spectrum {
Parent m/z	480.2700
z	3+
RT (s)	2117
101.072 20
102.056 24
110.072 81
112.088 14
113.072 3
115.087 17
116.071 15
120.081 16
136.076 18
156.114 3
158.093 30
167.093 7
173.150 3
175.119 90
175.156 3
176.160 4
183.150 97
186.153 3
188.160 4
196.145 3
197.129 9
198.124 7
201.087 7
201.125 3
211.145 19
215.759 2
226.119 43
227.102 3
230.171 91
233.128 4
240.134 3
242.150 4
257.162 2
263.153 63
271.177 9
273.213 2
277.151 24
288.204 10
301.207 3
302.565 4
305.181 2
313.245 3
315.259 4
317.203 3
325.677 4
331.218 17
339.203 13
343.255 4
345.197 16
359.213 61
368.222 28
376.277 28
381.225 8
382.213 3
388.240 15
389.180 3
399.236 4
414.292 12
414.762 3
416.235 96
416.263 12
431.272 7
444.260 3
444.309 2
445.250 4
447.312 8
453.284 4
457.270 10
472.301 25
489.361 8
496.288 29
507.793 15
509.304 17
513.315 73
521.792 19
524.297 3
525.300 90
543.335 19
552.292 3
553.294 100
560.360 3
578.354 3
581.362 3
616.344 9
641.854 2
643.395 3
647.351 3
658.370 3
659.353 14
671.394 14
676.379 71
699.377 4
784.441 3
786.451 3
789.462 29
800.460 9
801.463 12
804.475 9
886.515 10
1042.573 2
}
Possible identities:
- [TMT6plex]-EGHPIYPQLR - 90%
Elemental formula: C63[13C]4H104N17[15N]O17; Theoretical neutral mass: 1437.7931 Da; Precursor mass error: -3.4 ppm; Cleavages seen: 9 of 9; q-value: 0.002; Protein match: BAG family molecular chaperone regulator 3 (Bag3, Q9JLV1)
Annotated peaks:
| m/z | ion |
|---|---|
| 101.072 | imm. Q |
| 102.056 | imm. E |
| 110.072 | imm. H |
| 112.088 | imm. R-17 |
| 136.076 | imm. Y |
| 158.093 | y1-17 |
| 175.119 | y1 |
| 183.150 | int PI-28 |
| 198.124 | int PQ-28 |
| 211.145 | int PI |
| 226.119 | int PQ |
| 230.171 | whole tag |
| 242.150 | int QL |
| 257.162 | y4(2+) |
| 271.177 | y2-17 |
| 277.151 | b3(2+) |
| 288.204 | y2 |
| 325.677 | b4(2+) |
| 331.218 | a1 |
| 339.203 | int PQL |
| 359.213 | b1 |
| 388.240 | a2 |
| 389.180 | int YPQ |
| 399.236 | y3-17 |
| 416.235 | b2 |
| 416.263 | y3 |
| 496.288 | y4-17 |
| 513.315 | y4 |
| 525.300 | a3 |
| 553.294 | b3 |
| 659.353 | y5-17 |
| 676.379 | y5 |
| 789.462 | y6 |
| 886.515 | y7 |

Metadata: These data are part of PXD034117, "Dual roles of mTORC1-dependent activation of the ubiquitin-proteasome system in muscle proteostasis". The sample was prepared from Mus musculus. Recorded for this sample: material: skeletal muscle. Digestion was done with trypsin. These spectra were measured on Q Exactive HF.